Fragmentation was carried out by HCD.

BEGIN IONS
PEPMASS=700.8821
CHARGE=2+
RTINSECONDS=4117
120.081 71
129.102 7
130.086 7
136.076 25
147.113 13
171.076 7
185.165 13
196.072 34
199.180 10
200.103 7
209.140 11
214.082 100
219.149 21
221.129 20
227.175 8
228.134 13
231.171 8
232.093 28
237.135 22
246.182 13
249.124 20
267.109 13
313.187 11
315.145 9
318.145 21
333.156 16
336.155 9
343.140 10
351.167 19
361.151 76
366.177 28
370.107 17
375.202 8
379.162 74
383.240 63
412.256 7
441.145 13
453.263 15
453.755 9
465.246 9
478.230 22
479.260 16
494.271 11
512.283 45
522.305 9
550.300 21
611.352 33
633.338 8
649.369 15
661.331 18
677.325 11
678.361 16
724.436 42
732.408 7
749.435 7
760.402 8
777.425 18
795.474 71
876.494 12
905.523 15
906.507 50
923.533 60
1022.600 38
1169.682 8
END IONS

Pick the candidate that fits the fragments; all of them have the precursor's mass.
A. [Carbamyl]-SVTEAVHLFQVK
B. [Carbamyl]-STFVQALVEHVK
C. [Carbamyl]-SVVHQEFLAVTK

Answer: B
Count the b and y ions that match: 2 for A, 13 for B and 1 for C.

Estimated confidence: 99%
Fragment assignments:
214.082,b2-H2O
361.151,b3-H2O
379.162,b3
120.081,imm(F)
795.474,y7
383.240,y3
923.533,y8
906.507,y8-NH3
512.283,y4
724.436,y6
1022.600,y9
611.352,y5
232.093,b2
366.177,internal VEH
478.230,b4
237.135,internal HV
249.124,internal TF
221.129,internal TF-CO
351.167,a3
479.260,internal LVEH
453.263,y8-H2O 2+
905.523,y8-H2O
228.134,internal VQ
246.182,y2
147.113,y1
267.109,internal EH
494.271,y4-H2O
209.140,internal HV-CO
313.187,internal QAL
677.325,b6
453.755,y8-NH3 2+
465.246,internal VEHV
375.202,internal FVQ
130.086,y1-NH3
412.256,internal VQAL
129.102,y1-H2O
200.103,internal QA